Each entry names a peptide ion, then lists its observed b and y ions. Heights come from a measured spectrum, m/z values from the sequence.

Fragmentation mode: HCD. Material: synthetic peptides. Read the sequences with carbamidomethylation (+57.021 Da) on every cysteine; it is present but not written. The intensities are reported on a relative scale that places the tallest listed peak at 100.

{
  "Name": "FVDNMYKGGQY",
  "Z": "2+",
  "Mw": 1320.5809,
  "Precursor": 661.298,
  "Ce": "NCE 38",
  "productMz": [182.08,247.14,362.17,367.16,424.18,476.21,552.28,607.25,715.34,846.38,960.42,1075.45],
  "relInt": [36,53,22,6,8,13,100,9,55,15,10,20],
  "ann": ["y(1)","b(2)","b(3)","y(3)","y(4)","b(4)","y(5)","b(5)","y(6)","y(7)","y(8)","y(9)"]
}

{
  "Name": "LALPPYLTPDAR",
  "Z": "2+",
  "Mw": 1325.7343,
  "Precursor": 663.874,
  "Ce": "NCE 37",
  "productMz": [175.12,185.13,246.16,298.21,361.18,458.24,466.75,515.27,559.28,672.37,835.43,932.48,1029.54,1142.62],
  "relInt": [8,31,100,3,1,17,20,46,21,30,24,53,31,1],
  "ann": ["y(1)","b(2)","y(2)","b(3)","y(3)","y(4)","y(8)²⁺","y(9)²⁺","y(5)","y(6)","y(7)","y(8)","y(9)","y(10)"]
}

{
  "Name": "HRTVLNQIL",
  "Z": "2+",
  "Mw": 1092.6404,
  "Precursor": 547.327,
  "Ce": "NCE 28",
  "productMz": [132.10,245.19,294.17,361.21,425.24,481.78,494.28,607.37,721.41,849.47,962.55],
  "relInt": [2,5,1,3,100,32,2,6,7,27,2],
  "ann": ["y(1)","y(2)","b(2)","b(6)²⁺","b(7)²⁺","b(8)²⁺","b(4)","b(5)","b(6)","b(7)","b(8)"]
}

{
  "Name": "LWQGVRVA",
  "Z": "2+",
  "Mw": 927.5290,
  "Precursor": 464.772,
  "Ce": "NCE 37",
  "productMz": [189.12,300.17,345.22,444.29,501.31,629.37,815.45],
  "relInt": [6,13,6,4,55,100,17],
  "ann": ["y(2)","b(2)","y(3)","y(4)","y(5)","y(6)","y(7)"]
}

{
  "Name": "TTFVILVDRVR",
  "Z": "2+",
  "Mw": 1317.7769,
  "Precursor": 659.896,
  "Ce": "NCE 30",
  "productMz": [175.12,203.10,350.17,430.29,449.24,485.31,558.85,562.32,609.37,644.38,675.41,757.47,870.55,1045.60,1144.67],
  "relInt": [52,13,35,100,48,8,25,19,16,17,11,20,15,9,16],
  "ann": ["y(1)","b(2)","b(3)","y(3)","b(4)","y(8)²⁺","y(9)²⁺","b(5)","y(10)²⁺","y(5)","b(6)","y(6)","y(7)","b(9)","b(10)"]
}

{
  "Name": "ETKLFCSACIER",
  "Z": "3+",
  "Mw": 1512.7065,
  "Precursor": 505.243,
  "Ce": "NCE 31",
  "productMz": [175.12,209.13,289.14,304.16,324.66,417.25,448.19,472.28,577.28,578.27,642.32,648.31,692.84,735.35,866.41,895.38,1042.44,1155.53],
  "relInt": [21,2,13,16,2,40,2,2,100,24,5,37,2,33,1,5,3,1],
  "ann": ["y(1)","y(3)²⁺","y(4)²⁺","y(2)","y(5)²⁺","y(3)","y(7)²⁺","b(4)","y(4)","y(9)²⁺","y(10)²⁺","y(5)","y(11)²⁺","y(6)","b(7)","y(7)","y(8)","y(9)"]
}